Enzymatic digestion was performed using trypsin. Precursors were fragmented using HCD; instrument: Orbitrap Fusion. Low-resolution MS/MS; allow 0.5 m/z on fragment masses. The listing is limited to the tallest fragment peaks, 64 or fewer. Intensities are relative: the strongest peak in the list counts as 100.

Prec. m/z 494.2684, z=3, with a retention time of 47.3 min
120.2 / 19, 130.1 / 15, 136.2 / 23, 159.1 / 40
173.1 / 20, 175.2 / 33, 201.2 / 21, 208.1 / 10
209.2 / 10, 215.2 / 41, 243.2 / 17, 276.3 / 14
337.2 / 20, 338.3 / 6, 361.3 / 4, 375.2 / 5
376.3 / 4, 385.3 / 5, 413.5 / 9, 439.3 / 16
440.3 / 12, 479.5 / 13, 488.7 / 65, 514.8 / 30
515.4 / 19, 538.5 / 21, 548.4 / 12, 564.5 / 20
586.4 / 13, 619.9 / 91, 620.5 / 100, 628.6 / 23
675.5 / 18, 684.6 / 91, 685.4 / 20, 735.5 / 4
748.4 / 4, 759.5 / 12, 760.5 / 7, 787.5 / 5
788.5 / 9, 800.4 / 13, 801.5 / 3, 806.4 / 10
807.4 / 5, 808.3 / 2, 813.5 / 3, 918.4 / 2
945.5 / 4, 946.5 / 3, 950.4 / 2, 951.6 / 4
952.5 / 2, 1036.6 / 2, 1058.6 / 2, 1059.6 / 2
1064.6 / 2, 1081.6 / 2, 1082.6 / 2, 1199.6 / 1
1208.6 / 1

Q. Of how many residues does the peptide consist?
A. The peptide has 11 residues.

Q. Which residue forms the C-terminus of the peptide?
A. The residue is arginine (R).

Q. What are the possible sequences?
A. LEYLRDQFQIR (99%)

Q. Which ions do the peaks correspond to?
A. Imm-F = 120.2 | Imm-Y = 136.2 | y1 = 175.2 | a2 = 215.2 | b2 = 243.2 | precursor-H2O+++ = 488.7 | y8++ = 538.5 | y9++ = 619.9 | b5 = 675.5 | y10++ = 684.6 | y6-H2O = 788.5 | y6 = 806.4 | y6 M+1 = 807.4 | b7 = 918.4 | y7-NH3 = 945.5 | y7-NH3 M+1 = 946.5 | y8-NH3 = 1058.6